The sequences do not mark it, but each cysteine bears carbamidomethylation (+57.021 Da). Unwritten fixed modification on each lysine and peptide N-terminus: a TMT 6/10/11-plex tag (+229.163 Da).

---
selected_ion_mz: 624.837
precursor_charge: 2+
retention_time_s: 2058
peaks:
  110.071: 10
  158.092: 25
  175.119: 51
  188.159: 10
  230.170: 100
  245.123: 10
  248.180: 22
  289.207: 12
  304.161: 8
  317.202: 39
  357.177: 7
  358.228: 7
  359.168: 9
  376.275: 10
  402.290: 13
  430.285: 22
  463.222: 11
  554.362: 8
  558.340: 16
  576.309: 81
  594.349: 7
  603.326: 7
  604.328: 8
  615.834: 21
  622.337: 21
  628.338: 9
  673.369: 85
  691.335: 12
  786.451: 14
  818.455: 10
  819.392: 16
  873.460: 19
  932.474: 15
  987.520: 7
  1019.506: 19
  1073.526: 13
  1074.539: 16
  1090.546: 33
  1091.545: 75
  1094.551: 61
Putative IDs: {"SIQDLSGGSR": "fairly confident"}
Mods: only the fixed ones
Cleavages seen: 7 of 9
Protein's organism: Mus musculus
Specificity: one end was not made by the enzyme
Peak labels: y1-NH3 158.092, y1 175.119, intact tag 230.170, y2-NH3 245.123, a1 289.207, b1 317.202, IQD internal 357.177, y4-NH3 359.168, a2 402.290, b2 430.285, y5 463.222, b3 558.340, y6 576.309, p-H2O++ 615.834, b4 673.369, y7 691.335, b5 786.451, y8 819.392, y9 932.474, b8 987.520

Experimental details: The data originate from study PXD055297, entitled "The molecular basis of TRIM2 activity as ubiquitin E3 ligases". The study's record names Homo sapiens and Mus musculus. Conditions of this sample: method: TMT isobaric labelling, high pH reversed-phase fractionation, nanoLC-MS/MS DDA; fraction: fraction 10. Proteins were digested with trypsin. Fragmentation technique: HCD.